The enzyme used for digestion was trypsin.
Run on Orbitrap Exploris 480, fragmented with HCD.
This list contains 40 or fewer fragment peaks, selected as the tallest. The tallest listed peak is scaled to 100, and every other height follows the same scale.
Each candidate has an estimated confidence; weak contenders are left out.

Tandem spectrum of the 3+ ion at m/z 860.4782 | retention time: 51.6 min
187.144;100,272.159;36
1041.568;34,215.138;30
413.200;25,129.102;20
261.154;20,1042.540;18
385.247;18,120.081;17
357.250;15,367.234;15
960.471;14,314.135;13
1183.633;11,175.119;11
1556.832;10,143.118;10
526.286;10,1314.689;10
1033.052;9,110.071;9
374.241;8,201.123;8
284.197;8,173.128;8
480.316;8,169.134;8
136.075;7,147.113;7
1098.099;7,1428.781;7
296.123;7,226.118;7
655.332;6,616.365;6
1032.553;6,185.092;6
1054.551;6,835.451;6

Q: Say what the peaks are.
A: {"129.102": "y1-H2O", "147.113": "y1", "185.092": "PS internal", "187.144": "a2", "215.138": "b2", "261.154": "y2", "272.159": "b3", "284.197": "IGL internal", "296.123": "PSE-H2O internal", "314.135": "PSE internal", "357.250": "a4", "367.234": "b4-H2O", "374.241": "y3", "385.247": "b4", "413.200": "PSEV internal", "480.316": "b5-H2O", "526.286": "PSEVI internal", "616.365": "y5", "655.332": "PSEVIE internal", "835.451": "y14++", "1032.553": "y18-H2O++", "1033.052": "y18-NH3++", "1041.568": "y18++", "1098.099": "y19++", "1183.633": "y10-NH3", "1314.689": "y11", "1556.832": "y13"}

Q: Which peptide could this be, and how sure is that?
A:
1. TIGLLPSEVIELNNLNKDLEINK (99%)

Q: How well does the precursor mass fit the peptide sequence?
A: The expected m/z is 860.4812, making the error -3.5 ppm.